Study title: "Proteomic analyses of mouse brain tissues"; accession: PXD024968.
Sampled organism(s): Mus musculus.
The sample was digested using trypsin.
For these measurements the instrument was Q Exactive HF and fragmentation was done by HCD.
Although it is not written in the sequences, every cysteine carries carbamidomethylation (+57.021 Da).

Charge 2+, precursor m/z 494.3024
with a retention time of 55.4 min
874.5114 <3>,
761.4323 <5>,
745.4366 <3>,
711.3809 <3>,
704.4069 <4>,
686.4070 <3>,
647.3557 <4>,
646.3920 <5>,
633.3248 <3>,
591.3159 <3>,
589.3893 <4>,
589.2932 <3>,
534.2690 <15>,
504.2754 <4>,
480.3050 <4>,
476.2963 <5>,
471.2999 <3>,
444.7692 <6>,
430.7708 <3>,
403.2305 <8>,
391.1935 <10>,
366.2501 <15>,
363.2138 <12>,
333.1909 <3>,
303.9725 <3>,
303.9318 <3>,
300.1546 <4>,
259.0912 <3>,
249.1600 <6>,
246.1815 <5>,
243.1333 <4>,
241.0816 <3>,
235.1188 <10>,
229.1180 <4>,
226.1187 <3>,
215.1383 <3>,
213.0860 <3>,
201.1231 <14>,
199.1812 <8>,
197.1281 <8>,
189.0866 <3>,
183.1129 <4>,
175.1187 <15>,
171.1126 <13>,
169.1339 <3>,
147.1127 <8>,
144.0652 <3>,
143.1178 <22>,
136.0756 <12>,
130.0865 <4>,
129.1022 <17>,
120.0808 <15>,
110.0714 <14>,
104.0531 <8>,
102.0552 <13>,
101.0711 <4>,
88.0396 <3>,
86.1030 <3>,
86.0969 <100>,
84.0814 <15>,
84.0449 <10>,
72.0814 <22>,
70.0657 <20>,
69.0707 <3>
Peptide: LIKVHLDK, carrying a sodium ion in place of a proton (+21.982 Da) at an undetermined site
Estimated confidence: leaning, 75%
Next best: anything else [doubtful, 25%]
Observed mass: 986.590 Da
Fragment ions:
874.5114 <3> [y7],
761.4323 <5> [y6],
745.4366 <3> [none],
711.3809 <3> [none],
704.4069 <4> [none],
686.4070 <3> [none],
647.3557 <4> [none],
646.3920 <5> [none],
633.3248 <3> [y5],
591.3159 <3> [none],
589.3893 <4> [none],
589.2932 <3> [none],
534.2690 <15> [y4],
504.2754 <4> [none],
480.3050 <4> [none],
476.2963 <5> [none],
471.2999 <3> [none],
444.7692 <6> [none],
430.7708 <3> [none],
403.2305 <8> [none],
391.1935 <10> [none],
366.2501 <15> [none],
363.2138 <12> [none],
333.1909 <3> [none],
303.9725 <3> [none],
303.9318 <3> [none],
300.1546 <4> [none],
259.0912 <3> [none],
249.1600 <6> [none],
246.1815 <5> [none],
243.1333 <4> [none],
241.0816 <3> [none],
235.1188 <10> [none],
229.1180 <4> [none],
226.1187 <3> [none],
215.1383 <3> [none],
213.0860 <3> [none],
201.1231 <14> [none],
199.1812 <8> [a2],
197.1281 <8> [none],
189.0866 <3> [none],
183.1129 <4> [none],
175.1187 <15> [none],
171.1126 <13> [none],
169.1339 <3> [none],
147.1127 <8> [y1],
144.0652 <3> [none],
143.1178 <22> [none],
136.0756 <12> [none],
130.0865 <4> [y1-17],
129.1022 <17> [y1-18],
120.0808 <15> [none],
110.0714 <14> [imm. H],
104.0531 <8> [none],
102.0552 <13> [none],
101.0711 <4> [none],
88.0396 <3> [none],
86.1030 <3> [none],
86.0969 <100> [imm. L/I],
84.0814 <15> [imm. K-17],
84.0449 <10> [none],
72.0814 <22> [imm. V],
70.0657 <20> [none],
69.0707 <3> [none]